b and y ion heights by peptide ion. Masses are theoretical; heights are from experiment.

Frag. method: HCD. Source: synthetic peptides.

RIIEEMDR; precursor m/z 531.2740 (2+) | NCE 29
175.119 100 y1
270.192 3 b2
290.146 1 y2
383.277 8 b3
421.186 24 y3
512.319 20 b4
550.229 19 y4
641.362 36 b5
679.272 8 y5
772.402 14 b6
792.356 20 y6
887.429 90 b7
905.440 39 y7

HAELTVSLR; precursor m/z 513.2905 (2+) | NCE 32
175.119 15 y1
209.103 77 b2
288.203 1 y2
338.146 11 b3
375.235 5 y3
451.230 5 b4
474.303 5 y4
552.278 2 b5
575.351 16 y5
651.346 2 b6
688.435 29 y6
738.378 3 b7
817.478 100 y7
851.462 1 b8
888.515 98 y8

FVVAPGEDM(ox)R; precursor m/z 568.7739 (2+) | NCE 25
247.144 65 b2
322.154 8 y2
346.213 46 b3
360.653 54 y6^2+
396.171 11 y7^2+
417.250 17 b4
437.181 1 y3
445.705 4 y8^2+
623.245 5 y5
720.298 100 y6
791.335 38 y7
890.404 46 y8

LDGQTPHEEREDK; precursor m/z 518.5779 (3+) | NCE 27
229.118 15 b2
262.140 2 y2
471.717 4 y7^2+
520.244 16 y8^2+
570.768 9 y9^2+
634.797 2 y10^2+
663.308 84 y11^2+
676.326 1 y5
704.310 2 b12^2+
720.821 100 y12^2+
805.369 2 y6
1039.480 4 y8

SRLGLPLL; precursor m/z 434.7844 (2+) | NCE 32
132.102 24 y1
244.140 2 b2
245.186 3 y2
312.695 35 b6^2+
342.239 7 y3
414.246 8 b4
527.330 100 b5
624.383 6 b6
737.467 33 b7

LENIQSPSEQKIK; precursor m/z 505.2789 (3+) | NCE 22
147.113 1 y1
243.134 26 b2
357.177 6 b3
415.243 9 y7^2+
458.759 8 y8^2+
470.261 3 b4
516.350 1 y4
522.788 13 y9^2+
579.330 12 y10^2+
598.320 3 b5
636.351 100 y11^2+
700.873 33 y12^2+
732.425 3 y6
829.478 8 y7
916.510 5 y8
1044.568 3 y9